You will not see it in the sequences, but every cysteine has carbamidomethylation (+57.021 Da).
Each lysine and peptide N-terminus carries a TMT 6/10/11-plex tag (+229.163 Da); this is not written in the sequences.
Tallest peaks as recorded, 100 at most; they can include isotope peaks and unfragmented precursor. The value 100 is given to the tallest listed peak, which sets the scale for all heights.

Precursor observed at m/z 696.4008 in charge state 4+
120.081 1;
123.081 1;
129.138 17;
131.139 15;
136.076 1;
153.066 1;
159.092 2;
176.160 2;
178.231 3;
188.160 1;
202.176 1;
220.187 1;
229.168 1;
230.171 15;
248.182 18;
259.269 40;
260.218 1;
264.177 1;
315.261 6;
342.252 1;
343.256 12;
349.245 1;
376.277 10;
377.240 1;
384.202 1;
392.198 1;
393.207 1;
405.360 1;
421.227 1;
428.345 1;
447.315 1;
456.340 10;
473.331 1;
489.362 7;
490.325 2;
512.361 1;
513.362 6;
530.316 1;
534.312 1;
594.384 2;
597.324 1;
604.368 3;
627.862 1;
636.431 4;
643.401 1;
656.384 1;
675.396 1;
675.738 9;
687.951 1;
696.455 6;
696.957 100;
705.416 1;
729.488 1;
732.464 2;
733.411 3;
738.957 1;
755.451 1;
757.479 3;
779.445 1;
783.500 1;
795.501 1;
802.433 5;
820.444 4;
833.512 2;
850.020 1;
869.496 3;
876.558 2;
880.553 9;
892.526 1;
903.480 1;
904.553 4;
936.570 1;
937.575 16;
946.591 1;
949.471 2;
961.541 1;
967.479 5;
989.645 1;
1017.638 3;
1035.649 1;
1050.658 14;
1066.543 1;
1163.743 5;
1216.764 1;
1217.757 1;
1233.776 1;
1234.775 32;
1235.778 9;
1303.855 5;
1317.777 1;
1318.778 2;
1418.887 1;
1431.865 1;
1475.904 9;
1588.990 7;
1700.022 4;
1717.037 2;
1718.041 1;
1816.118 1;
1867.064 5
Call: FLNESM[Oxidation]VQLGDKLTGWLK
ID confidence: 0.99
PTMs: oxidation on M6
Theoretical neutral mass: 2781.5708 Da
Precursor error: +1.2 ppm
Explained intensity: 27%
Cleavages seen: 16 of 17
Fragment annotation: F immonium 120.081, tag reporter 129.138, tag reporter 131.139, W immonium 159.092, tag ion 230.171, a1 349.245, y1 376.277, b1 377.240, y2 489.362, b2 490.325, int(GDK) 530.316, b3 604.368, int(LGDK) 643.401, a4 705.416, y4 732.464, b4 733.411, b5-H2O 802.433, b5 820.444, y5 833.512, y11-H2O++ 850.020, b6-CH4SO 903.480, y6 946.591, b6-H2O 949.471, b6 967.479, b7 1066.543, y7 1303.855, y8 1418.887, y9 1475.904, y10 1588.990, y11-NH3 1700.022, y11 1717.037, y11 13C 1718.041, y12 1816.118
Apparently also in the isolation window: LLGPFFLK (2+, m/z 696.95): b2 456.340, b3 513.362, y3 636.431, b5 757.479, y4 783.500, y5 880.553, b6 904.553, y6 937.575, b7 1017.638, y7 1050.658

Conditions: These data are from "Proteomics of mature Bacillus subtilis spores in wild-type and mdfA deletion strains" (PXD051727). Biological source: Bacillus subtilis PY79. Conditions of this sample: strain: PY79; material: mature spores; extract: high pH reversed-phase peptide fraction; fraction: 8. The digestion used trypsin. Acquisition instrument: Orbitrap Fusion.